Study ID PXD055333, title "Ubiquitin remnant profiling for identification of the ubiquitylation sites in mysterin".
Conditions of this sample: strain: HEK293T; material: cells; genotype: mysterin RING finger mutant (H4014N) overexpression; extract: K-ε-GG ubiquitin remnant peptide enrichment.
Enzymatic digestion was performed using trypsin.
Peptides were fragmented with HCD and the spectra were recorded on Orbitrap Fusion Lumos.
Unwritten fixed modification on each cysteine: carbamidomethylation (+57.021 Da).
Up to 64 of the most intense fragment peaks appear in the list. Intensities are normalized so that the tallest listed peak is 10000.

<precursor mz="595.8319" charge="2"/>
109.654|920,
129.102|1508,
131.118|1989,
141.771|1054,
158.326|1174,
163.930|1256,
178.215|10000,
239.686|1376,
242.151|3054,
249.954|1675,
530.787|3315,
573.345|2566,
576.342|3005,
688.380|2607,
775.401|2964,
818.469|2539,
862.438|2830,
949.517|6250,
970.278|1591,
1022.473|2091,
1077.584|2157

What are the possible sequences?
* IQMK[GG]TLTNK (0.99)

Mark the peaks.
129.102  y1-H2O
242.151  b2
530.787  y8-NH3++
576.342  y5
818.469  y6
949.517  y7
1077.584  y8

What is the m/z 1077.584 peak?
Peak at m/z 1077.584, assigned y8: the last 8 residues (QMKTLTNK), charge 1+.

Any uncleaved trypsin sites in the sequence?
The peptide contains none.

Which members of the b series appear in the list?
b2.

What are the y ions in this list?
y5, y6, y7 and y8.